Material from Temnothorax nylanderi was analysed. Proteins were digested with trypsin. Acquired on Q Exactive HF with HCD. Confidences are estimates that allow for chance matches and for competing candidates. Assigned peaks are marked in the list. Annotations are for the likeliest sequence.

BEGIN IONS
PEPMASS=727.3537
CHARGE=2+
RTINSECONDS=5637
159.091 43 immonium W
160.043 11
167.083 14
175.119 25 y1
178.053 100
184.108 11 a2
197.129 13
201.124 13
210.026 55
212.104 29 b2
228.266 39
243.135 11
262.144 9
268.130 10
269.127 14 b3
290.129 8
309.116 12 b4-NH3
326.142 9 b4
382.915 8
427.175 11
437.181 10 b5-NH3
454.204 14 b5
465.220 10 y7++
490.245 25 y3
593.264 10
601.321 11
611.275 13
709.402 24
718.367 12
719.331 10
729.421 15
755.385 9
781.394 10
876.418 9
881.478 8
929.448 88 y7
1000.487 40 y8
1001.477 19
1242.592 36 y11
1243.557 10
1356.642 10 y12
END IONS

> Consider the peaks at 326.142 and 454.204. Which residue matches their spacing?
gap=128.062; residue=glutamine (Q); residue mass=128.059

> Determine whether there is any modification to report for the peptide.
None.

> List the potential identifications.
1. PNGGQAPINDWER (prob. 0.90)